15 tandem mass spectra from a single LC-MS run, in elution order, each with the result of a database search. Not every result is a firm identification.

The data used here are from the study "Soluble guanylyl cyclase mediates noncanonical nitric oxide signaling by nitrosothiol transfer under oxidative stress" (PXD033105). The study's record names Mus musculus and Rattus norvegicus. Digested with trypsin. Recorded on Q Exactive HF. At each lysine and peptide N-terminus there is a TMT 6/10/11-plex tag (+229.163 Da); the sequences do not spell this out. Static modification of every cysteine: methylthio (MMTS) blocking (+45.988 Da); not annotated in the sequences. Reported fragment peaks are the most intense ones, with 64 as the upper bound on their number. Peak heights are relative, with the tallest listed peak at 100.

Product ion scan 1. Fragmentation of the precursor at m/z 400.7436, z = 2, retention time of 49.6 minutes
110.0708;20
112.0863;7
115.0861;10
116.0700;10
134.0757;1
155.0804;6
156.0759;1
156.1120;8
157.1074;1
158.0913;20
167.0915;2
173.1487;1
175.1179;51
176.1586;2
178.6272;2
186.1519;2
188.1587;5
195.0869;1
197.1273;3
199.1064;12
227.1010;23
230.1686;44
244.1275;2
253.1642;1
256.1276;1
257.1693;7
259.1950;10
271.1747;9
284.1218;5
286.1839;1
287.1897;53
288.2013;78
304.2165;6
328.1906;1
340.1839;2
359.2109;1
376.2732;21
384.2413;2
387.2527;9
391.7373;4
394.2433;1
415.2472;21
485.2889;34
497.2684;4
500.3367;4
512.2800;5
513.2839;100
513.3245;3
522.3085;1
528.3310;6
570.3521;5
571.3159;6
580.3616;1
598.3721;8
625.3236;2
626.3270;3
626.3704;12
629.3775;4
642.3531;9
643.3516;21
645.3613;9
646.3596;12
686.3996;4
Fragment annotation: no assignments
Proposed sequence: no confident match

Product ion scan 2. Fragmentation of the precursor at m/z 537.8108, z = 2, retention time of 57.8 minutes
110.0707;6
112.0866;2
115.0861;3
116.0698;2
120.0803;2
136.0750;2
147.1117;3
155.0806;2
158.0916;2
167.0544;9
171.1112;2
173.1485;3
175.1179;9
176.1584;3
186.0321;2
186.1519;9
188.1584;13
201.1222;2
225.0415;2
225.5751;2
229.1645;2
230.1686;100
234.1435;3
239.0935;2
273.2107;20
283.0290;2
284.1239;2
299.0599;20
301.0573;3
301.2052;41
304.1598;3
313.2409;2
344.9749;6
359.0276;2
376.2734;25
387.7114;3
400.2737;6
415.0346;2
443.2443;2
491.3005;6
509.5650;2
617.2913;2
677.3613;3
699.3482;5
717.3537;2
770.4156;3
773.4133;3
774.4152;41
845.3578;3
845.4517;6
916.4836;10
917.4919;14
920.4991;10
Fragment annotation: no assignments
Proposed sequence: unidentified

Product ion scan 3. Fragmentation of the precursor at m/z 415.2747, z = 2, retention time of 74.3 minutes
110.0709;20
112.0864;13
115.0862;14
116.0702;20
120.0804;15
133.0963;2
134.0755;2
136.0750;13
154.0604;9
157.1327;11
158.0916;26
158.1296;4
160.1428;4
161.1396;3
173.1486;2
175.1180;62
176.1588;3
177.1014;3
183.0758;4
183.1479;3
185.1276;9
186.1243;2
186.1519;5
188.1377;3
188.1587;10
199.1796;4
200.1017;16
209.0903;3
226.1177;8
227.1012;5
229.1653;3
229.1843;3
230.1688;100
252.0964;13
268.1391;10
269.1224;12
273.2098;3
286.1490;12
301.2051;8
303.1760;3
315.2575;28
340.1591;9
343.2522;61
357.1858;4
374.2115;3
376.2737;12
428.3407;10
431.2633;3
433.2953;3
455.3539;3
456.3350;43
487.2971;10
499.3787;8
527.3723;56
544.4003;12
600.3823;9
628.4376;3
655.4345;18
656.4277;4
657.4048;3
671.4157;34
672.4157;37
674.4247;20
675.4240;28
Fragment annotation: no assignments
Proposed sequence: unidentified

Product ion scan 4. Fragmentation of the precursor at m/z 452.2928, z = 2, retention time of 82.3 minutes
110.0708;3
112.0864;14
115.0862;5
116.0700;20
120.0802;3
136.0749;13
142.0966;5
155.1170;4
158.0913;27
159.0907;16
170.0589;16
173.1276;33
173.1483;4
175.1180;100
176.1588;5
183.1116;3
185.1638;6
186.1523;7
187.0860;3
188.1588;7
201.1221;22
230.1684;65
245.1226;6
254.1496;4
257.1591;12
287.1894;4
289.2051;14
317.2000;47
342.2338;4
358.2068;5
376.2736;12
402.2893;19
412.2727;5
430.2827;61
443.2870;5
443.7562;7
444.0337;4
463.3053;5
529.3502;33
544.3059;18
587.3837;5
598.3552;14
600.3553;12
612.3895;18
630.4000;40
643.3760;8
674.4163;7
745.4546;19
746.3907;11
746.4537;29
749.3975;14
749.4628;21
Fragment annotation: no assignments
Proposed sequence: none found

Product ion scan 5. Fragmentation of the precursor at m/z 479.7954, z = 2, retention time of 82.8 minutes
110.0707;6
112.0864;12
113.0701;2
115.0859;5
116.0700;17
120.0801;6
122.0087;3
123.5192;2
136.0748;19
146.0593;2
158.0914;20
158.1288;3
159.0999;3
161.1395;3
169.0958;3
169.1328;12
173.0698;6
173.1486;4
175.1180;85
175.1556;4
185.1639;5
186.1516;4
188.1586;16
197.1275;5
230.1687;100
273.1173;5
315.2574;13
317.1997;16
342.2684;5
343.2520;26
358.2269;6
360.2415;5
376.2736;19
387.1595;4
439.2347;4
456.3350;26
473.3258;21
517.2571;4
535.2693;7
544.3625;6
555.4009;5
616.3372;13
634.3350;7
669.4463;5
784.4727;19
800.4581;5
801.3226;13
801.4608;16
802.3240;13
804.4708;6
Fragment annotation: no assignments
Proposed sequence: no confident match

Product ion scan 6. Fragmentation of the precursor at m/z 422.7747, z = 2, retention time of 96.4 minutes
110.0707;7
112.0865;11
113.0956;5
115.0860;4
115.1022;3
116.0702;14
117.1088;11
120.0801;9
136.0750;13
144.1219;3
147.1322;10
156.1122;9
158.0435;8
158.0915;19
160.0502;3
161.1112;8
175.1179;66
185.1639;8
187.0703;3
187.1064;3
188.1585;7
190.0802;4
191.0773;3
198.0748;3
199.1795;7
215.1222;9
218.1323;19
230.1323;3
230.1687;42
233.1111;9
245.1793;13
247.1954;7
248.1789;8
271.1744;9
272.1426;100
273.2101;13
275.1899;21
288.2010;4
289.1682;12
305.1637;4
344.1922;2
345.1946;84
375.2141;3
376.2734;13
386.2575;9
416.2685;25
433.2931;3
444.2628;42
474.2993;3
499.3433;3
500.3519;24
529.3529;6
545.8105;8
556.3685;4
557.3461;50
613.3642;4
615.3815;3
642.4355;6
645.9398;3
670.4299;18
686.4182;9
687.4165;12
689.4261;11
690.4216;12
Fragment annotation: no assignments
Proposed sequence: unassigned

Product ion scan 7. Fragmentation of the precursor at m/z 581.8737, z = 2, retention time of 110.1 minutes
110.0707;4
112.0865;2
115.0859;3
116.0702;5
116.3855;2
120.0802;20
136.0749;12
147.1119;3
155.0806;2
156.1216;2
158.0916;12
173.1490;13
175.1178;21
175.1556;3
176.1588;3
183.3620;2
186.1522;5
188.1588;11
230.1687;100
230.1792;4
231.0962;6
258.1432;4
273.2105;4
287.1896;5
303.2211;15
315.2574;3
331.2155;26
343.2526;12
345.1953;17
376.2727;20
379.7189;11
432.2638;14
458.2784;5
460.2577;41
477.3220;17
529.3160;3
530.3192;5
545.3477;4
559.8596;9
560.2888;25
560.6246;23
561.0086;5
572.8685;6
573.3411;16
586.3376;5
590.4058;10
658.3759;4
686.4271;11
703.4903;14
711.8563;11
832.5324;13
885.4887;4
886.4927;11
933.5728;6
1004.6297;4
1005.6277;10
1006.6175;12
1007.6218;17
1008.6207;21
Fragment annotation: no assignments
Proposed sequence: no reliable match

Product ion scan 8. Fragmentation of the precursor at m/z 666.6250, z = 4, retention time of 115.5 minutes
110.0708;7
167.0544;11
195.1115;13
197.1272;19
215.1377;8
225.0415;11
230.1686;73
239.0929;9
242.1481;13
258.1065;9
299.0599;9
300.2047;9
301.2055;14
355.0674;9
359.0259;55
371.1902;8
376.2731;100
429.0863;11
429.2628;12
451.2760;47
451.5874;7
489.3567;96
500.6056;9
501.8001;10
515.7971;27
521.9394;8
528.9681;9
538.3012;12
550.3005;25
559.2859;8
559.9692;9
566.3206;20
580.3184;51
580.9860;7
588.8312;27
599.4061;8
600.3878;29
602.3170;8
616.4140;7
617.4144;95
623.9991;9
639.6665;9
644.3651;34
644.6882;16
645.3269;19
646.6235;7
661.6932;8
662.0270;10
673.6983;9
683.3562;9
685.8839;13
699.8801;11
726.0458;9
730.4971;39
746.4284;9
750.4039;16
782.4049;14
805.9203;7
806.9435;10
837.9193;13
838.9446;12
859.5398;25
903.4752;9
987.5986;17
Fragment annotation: no assignments
Proposed sequence: no peptide assigned

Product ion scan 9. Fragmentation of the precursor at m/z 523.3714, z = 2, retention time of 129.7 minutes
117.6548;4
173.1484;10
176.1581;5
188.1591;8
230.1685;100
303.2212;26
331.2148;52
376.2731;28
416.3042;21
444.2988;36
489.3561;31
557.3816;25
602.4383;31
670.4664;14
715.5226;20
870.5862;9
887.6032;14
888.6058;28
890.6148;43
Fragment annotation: no assignments
Proposed sequence: no reliable match

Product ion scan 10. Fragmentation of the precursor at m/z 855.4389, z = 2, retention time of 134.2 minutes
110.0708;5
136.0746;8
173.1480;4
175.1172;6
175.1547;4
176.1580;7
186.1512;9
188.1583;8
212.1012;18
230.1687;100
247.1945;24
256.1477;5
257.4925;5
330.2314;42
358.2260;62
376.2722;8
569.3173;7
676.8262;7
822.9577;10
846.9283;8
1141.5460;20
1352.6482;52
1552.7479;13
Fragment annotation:
* 376.2722 = y1+
* 1141.5460 = y8+
* 1352.6482 = y10+
* 676.8262 = y10++
* 358.2260 = b1+
* 569.3173 = b3+
* 330.2314 = a1+
* 846.9283 = precursor-NH3++
* 212.1012 = int. PN
* 136.0746 = Y immonium
* 230.1687 = whole tag
Proposed sequence: QPNPGGELCYK
Estimated probability: 0.35
Alternatives: -

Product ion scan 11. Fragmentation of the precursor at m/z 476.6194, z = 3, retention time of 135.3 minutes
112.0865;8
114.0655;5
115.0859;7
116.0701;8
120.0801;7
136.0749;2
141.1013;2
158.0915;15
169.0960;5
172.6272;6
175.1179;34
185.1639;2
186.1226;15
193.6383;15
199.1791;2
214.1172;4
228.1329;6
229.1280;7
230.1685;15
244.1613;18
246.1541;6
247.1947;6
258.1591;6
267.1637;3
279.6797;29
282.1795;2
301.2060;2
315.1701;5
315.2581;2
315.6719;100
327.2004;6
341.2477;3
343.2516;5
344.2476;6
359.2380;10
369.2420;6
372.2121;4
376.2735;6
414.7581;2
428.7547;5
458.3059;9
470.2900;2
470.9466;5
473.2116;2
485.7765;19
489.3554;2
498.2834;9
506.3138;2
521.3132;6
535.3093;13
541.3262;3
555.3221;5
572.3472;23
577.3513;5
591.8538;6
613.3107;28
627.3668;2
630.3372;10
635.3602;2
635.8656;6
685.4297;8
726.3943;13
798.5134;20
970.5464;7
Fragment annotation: no assignments
Proposed sequence: no peptide assigned

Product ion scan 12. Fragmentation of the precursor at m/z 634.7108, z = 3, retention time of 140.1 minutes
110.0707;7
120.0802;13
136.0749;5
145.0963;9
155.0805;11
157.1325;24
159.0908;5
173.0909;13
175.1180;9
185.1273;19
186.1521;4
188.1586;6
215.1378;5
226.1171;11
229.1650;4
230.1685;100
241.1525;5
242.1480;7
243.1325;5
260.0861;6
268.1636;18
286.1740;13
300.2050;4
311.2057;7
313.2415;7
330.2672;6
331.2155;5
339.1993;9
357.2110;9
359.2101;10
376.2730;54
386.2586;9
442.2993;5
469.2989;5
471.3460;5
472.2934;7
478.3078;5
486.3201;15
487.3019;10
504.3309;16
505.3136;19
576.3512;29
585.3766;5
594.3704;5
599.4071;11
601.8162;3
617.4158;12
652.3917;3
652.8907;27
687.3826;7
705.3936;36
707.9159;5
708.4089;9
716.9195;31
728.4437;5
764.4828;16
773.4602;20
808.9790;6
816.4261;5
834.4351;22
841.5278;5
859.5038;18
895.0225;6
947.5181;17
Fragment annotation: no assignments
Proposed sequence: no confident match

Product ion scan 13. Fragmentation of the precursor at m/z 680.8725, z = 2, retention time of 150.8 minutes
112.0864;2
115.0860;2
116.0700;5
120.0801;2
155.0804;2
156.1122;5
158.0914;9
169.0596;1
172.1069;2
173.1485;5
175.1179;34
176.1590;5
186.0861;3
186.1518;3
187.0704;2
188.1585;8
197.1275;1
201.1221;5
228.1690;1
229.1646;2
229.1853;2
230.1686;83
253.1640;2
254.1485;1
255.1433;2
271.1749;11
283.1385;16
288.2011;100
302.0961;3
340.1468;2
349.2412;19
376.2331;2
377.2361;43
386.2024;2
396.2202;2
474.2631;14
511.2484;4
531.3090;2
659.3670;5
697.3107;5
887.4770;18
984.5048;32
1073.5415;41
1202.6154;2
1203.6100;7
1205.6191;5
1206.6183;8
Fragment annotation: no assignments
Proposed sequence: unknown

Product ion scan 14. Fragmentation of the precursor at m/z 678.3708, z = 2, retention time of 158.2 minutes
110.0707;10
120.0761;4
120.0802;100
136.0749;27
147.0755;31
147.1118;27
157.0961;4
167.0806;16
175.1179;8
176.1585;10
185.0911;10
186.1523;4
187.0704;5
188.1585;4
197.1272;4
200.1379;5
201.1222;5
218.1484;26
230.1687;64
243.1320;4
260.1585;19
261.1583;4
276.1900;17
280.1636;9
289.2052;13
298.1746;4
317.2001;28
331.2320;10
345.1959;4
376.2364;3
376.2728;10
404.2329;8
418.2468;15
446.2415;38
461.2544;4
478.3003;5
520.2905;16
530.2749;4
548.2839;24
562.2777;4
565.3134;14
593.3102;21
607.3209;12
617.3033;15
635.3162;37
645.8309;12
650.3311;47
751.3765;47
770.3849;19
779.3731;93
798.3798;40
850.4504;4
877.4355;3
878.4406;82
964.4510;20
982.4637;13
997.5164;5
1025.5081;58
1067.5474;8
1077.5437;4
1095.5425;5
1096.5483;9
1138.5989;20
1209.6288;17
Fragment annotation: no assignments
Proposed sequence: unidentified

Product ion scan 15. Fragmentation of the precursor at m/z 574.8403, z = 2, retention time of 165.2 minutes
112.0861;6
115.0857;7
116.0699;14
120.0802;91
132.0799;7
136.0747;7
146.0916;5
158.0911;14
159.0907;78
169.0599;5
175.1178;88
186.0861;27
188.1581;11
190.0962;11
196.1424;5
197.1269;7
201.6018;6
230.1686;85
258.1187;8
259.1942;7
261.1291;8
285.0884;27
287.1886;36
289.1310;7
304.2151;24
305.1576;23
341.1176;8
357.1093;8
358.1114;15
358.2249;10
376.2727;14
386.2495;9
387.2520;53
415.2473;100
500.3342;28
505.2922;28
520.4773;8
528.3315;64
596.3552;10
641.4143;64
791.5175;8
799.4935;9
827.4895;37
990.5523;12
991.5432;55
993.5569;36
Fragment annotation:
* 175.1178 = y1+
* 287.1886 = b1+
* 415.2473 = b2+
* 528.3315 = b3+
* 641.4143 = b4+
* 827.4895 = b5+
* 158.0911 = y1-NH3+
* 305.1576 = y2-NH3+
* 259.1942 = a1+
* 387.2520 = a2+
* 500.3342 = a3+
* 799.4935 = a5+
* 112.0861 = R-NH3 immonium
* 120.0802 = F immonium
* 159.0907 = W immonium
* 230.1686 = whole tag
Proposed sequence: GQILWFR
Estimated probability: 0.80
Alternatives: -